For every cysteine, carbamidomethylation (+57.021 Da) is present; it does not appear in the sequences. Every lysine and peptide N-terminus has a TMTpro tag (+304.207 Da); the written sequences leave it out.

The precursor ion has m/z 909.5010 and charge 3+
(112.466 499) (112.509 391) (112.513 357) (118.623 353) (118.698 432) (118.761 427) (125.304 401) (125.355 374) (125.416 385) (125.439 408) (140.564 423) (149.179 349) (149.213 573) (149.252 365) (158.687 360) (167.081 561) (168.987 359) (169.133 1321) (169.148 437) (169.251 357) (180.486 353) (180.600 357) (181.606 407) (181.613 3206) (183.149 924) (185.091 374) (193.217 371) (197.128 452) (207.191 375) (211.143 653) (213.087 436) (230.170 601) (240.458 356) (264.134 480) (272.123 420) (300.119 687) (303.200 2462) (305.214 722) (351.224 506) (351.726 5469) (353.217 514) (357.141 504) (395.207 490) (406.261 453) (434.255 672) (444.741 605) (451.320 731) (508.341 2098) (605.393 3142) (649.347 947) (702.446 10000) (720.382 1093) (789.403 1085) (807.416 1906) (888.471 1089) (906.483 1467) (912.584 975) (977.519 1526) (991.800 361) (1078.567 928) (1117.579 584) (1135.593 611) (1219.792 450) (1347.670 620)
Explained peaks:
451.32	y1
508.34	y2
605.39	y3
303.20	y3^2+
702.45	y4
351.73	y4^2+
912.58	y6
434.26	b1
649.35	b4
720.38	b5
807.42	b6
906.48	b7
977.52	b8
1078.57	b9
1135.59	b10
1347.67	b12
789.40	b6-H2O
888.47	b7-H2O
1117.58	b10-H2O
406.26	a1
167.08	internal SP-H2O
169.13	internal PV-CO
183.15	internal PL-CO
185.09	internal SP
197.13	internal PV
211.14	internal PL
213.09	internal PD
272.12	internal SPS
300.12	internal PDS
357.14	internal GPDS
305.21	intact tag
Plausible peptides:
  EGGTASVATGPDSPSPVPLPPGK - confident
Modifications: only the fixed ones | Calculated mass: 2725.4784 Da | Error: +1.0 ppm | Intensity explained: 73% | Bonds covered: 14 of 22 | Source protein: Sterile alpha motif domain-containing protein 1 (SAMD1, Q6SPF0) | Protein positions: 413-435 | Organism: Homo sapiens | Neutral mass: 2725.481 Da

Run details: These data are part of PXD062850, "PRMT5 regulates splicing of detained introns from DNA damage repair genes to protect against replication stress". Species sampled: Homo sapiens. Conditions of this sample: material: Merkel cell carcinoma cells. Protease for the digest: trypsin. Instrument: Orbitrap Eclipse, HCD.